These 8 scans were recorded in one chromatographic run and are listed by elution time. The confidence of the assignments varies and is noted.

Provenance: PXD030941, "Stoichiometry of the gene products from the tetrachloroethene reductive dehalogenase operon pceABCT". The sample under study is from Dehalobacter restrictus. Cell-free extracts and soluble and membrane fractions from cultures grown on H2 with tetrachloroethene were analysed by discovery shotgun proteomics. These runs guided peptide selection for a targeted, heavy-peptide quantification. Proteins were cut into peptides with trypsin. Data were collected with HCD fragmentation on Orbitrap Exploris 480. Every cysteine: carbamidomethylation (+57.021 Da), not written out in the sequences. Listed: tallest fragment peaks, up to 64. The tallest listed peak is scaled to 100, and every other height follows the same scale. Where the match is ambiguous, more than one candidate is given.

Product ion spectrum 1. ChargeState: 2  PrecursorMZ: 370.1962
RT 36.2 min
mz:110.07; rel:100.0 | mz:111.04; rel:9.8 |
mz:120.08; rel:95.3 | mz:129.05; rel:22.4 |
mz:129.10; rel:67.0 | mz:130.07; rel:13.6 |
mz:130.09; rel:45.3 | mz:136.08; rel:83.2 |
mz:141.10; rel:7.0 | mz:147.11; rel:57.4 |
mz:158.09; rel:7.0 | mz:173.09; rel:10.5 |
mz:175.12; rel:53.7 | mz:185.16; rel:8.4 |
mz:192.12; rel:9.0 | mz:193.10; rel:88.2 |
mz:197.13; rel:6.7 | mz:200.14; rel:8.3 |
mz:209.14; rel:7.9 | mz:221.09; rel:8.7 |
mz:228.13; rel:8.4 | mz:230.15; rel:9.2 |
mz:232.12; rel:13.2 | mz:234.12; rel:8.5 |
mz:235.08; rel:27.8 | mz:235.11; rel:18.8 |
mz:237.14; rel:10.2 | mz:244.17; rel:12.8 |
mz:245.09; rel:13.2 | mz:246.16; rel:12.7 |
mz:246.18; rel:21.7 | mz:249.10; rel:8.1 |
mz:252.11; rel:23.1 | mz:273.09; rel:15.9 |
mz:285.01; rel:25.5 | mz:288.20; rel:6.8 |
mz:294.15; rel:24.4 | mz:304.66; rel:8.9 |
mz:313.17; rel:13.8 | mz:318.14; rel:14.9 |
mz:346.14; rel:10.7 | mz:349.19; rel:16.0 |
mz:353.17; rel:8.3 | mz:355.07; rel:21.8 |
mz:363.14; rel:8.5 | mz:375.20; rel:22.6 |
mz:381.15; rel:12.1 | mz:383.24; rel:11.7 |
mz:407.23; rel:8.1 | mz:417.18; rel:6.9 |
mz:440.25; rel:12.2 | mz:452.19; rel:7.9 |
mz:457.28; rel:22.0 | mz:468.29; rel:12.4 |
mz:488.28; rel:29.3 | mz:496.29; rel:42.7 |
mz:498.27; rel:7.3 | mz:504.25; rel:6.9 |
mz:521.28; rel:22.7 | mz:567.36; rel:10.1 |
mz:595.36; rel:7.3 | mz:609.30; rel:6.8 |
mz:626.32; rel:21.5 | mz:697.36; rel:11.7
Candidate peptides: unassigned

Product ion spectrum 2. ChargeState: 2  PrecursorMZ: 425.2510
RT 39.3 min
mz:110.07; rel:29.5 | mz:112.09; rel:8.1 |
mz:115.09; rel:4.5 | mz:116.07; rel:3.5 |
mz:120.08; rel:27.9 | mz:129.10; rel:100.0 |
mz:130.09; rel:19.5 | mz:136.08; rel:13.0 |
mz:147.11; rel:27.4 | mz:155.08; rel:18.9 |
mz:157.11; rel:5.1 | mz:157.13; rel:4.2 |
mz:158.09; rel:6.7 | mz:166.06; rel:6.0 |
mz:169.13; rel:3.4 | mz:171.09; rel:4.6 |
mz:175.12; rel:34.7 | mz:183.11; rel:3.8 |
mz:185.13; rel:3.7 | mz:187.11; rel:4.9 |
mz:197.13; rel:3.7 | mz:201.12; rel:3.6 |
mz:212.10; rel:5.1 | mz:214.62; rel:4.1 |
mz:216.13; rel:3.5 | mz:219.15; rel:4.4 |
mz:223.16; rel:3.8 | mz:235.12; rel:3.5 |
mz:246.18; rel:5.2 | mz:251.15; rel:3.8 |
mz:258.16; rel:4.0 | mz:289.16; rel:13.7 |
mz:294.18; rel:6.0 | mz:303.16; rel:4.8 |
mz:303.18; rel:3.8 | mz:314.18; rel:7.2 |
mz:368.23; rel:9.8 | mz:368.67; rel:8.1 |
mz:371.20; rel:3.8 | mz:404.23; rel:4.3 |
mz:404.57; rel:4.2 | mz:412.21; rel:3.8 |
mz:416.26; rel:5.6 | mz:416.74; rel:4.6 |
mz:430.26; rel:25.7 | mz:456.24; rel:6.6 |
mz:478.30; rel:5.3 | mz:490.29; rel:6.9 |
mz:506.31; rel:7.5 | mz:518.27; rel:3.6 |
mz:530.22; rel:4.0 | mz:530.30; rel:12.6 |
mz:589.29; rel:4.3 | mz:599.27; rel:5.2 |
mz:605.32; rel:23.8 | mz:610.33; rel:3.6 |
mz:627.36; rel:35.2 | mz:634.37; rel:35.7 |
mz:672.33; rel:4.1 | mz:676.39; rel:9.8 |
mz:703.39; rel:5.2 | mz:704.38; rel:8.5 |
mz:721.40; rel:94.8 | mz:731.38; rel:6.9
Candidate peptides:
  KSGAAFLR, 65%
Ion assignments: {"Imm-R-17": 112.09, "Imm-F": 120.08, "y1-18": 157.11, "y1-17": 158.09, "y1": 175.12, "b2": 216.13, "p-17^2+": 416.74, "y4": 506.31, "y6": 634.37, "y7-18": 703.39, "y7": 721.40}

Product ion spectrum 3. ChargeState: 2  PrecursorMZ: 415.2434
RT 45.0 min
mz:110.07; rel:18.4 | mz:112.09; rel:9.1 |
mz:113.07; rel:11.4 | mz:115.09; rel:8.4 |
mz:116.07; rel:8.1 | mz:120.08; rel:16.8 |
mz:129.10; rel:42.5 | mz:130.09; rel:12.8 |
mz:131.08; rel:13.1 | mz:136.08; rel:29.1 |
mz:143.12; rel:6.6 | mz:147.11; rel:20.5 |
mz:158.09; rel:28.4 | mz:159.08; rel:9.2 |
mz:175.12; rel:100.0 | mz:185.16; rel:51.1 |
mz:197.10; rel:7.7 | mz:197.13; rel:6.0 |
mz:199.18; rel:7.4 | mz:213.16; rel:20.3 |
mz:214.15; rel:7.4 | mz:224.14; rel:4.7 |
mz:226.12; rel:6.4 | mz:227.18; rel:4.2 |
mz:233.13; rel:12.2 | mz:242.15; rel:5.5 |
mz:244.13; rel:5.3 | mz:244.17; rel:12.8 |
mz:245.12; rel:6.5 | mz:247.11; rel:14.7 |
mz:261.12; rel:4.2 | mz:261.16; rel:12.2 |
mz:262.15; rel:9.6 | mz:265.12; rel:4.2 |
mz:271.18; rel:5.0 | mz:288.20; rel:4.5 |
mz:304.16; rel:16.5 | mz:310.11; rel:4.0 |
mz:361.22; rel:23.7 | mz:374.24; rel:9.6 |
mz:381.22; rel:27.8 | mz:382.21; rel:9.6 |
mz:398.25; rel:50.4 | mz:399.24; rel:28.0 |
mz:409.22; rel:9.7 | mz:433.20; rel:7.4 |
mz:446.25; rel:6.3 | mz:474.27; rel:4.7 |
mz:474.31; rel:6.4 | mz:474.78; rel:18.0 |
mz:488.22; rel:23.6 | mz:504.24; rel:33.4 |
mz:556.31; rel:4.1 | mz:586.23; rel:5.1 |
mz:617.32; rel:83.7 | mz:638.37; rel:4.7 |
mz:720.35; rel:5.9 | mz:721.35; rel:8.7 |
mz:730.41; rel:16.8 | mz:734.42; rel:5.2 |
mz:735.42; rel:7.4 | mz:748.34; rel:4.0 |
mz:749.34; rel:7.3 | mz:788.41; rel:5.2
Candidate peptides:
  VLLAEER, 98%
Formula: C36H64N10O12
Theoretical neutral mass: 828.4705 Da
Cleavages seen: 6 of 6
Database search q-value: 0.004
Taxon: Dehalobacter restrictus
Order taken from the database: none
Ion assignments: {"Imm-R-17": 112.09, "y1-17": 158.09, "y1": 175.12, "a2": 185.16, "b2": 213.16, "y2": 304.16, "y3": 433.20, "y4": 504.24, "y5": 617.32, "y6": 730.41}

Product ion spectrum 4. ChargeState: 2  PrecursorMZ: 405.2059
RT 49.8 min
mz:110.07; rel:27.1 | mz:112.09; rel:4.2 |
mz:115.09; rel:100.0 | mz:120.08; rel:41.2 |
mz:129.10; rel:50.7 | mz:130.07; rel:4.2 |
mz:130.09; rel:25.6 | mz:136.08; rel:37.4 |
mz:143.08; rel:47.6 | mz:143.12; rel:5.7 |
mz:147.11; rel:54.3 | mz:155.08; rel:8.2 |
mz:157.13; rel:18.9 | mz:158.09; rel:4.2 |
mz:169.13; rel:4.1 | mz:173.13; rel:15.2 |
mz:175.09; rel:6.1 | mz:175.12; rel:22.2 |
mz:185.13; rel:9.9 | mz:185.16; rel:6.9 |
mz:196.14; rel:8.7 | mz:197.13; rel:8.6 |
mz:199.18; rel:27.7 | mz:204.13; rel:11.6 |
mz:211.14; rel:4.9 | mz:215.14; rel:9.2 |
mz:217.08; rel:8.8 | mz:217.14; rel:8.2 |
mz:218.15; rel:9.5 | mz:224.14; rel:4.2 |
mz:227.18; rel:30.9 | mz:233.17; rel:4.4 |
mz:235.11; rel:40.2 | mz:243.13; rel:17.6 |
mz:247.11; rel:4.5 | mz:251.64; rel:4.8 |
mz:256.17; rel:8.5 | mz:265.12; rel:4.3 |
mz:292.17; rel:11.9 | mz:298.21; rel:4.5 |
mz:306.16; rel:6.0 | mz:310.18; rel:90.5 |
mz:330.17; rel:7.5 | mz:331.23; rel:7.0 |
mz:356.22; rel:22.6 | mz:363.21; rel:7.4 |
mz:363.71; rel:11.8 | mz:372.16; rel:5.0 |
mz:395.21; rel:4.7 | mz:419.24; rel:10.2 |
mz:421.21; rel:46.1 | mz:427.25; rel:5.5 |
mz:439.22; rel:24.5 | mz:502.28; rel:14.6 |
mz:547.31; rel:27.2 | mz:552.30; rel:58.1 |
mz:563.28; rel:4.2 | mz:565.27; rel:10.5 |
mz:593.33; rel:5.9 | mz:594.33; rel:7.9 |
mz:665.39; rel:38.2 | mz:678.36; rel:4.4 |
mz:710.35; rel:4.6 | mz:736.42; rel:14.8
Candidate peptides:
  DFSELAK, 45%
Ion assignments: {"Imm-F": 120.08, "y1-18": 129.10, "y1-17": 130.09, "y1": 147.11, "y2": 218.15, "a2": 235.11, "y3": 331.23, "y5": 547.31}

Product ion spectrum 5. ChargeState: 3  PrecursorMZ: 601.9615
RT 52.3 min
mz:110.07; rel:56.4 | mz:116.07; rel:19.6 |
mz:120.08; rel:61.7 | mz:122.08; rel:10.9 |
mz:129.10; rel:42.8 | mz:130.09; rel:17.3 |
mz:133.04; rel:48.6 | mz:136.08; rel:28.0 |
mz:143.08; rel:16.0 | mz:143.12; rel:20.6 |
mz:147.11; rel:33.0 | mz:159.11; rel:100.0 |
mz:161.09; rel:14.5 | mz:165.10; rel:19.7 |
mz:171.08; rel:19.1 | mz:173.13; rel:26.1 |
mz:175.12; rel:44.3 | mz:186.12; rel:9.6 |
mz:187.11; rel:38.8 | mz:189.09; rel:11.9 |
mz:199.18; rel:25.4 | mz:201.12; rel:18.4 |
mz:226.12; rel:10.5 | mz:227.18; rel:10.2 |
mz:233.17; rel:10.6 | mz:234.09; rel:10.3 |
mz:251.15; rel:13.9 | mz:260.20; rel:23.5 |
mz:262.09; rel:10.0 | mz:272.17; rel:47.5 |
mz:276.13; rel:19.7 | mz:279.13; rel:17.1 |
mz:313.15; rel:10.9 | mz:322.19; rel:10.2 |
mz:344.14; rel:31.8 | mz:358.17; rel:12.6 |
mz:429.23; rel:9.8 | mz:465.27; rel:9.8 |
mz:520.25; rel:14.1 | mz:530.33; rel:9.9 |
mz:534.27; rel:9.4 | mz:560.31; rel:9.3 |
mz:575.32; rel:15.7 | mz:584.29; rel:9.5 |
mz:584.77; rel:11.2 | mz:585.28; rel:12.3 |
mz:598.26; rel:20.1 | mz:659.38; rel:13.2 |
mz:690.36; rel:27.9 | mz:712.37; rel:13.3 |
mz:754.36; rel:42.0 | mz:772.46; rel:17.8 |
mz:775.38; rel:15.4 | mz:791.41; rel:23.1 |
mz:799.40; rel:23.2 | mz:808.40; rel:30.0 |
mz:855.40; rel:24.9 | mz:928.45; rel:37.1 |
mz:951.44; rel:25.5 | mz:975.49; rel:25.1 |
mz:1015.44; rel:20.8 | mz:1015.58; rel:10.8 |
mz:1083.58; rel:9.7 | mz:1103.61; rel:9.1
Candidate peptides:
  STGLRPYLDCLHEDK, 30%
Ion assignments: {"Imm-H": 110.07, "y1-18": 129.10, "y1-17": 130.09, "Imm-C(cam)": 133.04, "Imm-Y": 136.08, "y1": 147.11, "a2": 161.09, "b2-18": 171.08, "b2": 189.09, "y13-18^2+": 799.40, "y13^2+": 808.40}

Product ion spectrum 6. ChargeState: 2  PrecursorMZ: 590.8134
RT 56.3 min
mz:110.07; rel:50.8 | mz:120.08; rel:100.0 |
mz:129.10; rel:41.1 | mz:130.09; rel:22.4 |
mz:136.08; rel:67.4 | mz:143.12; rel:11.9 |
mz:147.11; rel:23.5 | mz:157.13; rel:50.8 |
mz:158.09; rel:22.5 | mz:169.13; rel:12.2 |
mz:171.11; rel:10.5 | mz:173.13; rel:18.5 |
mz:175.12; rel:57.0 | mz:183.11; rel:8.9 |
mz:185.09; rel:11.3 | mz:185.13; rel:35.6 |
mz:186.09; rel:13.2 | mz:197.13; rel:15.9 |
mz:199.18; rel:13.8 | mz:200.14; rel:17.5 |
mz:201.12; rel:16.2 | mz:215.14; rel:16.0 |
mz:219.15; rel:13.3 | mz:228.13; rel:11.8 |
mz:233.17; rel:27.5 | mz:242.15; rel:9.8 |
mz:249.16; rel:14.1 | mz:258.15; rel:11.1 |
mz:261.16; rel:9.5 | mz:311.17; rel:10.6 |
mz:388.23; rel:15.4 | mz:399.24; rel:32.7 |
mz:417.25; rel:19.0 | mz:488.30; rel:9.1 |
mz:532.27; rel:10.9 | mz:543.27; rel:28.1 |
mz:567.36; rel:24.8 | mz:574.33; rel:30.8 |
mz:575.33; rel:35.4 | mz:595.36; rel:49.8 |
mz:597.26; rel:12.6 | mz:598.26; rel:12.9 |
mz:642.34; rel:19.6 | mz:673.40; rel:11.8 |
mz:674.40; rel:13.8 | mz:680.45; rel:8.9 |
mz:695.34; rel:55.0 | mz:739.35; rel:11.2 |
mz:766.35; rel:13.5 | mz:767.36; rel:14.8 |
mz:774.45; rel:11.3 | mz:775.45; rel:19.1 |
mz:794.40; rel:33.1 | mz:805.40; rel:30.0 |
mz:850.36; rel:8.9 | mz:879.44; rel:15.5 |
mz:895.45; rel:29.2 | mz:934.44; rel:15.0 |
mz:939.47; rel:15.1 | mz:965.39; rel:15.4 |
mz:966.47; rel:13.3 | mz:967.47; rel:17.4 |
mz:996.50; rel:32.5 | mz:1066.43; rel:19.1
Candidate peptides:
  ALTTVYDLER, 98%
Formula: C52H85N13O18
Theoretical neutral mass: 1179.6136 Da
Cleavages seen: 7 of 9
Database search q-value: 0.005
Taxon: Dehalobacter restrictus
Order taken from the database: A1-L2, L8-E9
Ion assignments: {"Imm-Y": 136.08, "a2": 157.13, "y1-17": 158.09, "y1": 175.12, "b2": 185.13, "y3-18": 399.24, "y3": 417.25, "y4": 532.27, "y5": 695.34, "y6": 794.40, "y7": 895.45, "y8": 996.50}

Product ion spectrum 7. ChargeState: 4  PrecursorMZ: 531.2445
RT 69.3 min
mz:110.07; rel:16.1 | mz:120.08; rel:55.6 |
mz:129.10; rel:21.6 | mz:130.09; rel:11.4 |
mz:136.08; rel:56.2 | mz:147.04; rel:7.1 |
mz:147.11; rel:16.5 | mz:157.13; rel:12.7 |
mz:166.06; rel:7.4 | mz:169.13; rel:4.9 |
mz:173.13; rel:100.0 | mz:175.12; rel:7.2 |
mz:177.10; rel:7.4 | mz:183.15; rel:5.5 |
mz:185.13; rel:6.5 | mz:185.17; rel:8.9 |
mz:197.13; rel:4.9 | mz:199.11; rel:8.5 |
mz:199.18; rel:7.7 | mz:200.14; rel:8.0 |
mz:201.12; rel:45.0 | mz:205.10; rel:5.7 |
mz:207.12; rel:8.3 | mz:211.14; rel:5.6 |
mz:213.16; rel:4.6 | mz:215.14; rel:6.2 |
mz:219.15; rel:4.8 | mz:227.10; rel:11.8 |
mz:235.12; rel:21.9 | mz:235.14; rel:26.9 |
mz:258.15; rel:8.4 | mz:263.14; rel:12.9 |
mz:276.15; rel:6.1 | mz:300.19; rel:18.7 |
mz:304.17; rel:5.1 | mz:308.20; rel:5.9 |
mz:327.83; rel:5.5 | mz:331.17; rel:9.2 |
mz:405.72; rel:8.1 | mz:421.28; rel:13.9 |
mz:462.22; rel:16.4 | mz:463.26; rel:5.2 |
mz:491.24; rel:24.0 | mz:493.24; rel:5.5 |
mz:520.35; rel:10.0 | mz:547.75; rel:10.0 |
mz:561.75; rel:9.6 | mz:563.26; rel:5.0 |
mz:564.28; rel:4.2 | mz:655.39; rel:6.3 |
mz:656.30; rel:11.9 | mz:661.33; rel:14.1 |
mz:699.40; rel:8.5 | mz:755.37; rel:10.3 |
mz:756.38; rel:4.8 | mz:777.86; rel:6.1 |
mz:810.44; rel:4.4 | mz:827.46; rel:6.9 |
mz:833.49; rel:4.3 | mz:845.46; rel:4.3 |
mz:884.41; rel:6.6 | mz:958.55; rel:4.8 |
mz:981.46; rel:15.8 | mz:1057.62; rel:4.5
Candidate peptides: unassigned

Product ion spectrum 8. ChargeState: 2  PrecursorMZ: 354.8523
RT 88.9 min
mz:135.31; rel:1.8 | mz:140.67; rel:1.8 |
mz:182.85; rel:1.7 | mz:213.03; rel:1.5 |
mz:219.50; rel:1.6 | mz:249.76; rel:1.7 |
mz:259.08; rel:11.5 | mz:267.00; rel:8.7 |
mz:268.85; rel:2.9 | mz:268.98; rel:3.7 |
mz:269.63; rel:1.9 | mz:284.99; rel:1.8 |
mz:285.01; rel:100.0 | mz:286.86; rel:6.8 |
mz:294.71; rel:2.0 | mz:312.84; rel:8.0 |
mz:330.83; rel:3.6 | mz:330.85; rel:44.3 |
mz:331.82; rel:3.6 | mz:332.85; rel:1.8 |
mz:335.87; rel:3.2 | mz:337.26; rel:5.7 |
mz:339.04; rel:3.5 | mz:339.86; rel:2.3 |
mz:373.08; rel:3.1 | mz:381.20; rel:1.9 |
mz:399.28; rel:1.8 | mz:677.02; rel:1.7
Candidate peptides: unidentified